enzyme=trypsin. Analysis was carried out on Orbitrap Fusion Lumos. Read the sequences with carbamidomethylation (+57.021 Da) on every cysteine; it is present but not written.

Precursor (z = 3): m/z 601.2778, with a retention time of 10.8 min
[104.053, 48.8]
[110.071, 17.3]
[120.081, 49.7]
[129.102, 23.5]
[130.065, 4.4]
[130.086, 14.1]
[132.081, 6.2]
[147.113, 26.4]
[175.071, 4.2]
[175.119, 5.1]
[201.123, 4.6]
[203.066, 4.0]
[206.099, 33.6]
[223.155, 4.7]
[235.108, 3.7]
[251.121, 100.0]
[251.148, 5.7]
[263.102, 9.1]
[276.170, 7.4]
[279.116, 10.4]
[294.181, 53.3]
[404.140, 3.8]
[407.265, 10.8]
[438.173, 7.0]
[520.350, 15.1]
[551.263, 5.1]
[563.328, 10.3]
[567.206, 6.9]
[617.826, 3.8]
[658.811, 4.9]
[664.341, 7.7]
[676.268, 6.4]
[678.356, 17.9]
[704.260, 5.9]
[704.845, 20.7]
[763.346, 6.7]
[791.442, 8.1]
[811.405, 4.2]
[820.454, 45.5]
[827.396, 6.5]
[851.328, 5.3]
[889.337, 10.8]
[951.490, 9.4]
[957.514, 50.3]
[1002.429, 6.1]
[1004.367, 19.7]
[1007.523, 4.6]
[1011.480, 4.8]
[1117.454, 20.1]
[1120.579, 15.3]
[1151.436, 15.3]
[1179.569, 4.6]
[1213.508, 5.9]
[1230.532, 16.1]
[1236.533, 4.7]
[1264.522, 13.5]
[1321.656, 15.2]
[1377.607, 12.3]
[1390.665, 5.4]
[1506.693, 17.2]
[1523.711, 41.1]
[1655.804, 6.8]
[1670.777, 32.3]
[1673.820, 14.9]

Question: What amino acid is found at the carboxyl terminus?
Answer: Lysine (K)

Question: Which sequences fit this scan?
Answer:
1. MFDSSNYHGQDLLFK	0.99

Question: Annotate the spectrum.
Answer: y(1) at 147.113; y(2) at 294.181; y(3) at 407.265; y(4) at 520.350; y(7) at 820.454; y(8) at 957.514; y(9) at 1120.579; y(11) at 1321.656; y(12)++ at 704.845; y(13) at 1523.711; y(14) at 1670.777; b(2) at 279.116; y(1)-H2O at 129.102; y(1)-NH3 at 130.086; y(2)-H2O at 276.170; y(12)-H2O at 1390.665; y(13)-NH3 at 1506.693; a(2) at 251.121; int SS at 175.071; int DS at 203.066; int FD-CO at 235.108; int FD at 263.102; int DSSN at 404.140; int HGQD at 438.173; immonium M at 104.053; immonium H at 110.071; immonium F at 120.081

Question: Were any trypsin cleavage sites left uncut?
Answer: No missed cleavages.

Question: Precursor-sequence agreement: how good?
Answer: The theoretical value, m/z 601.2786, yields a relative error of -1.4 ppm.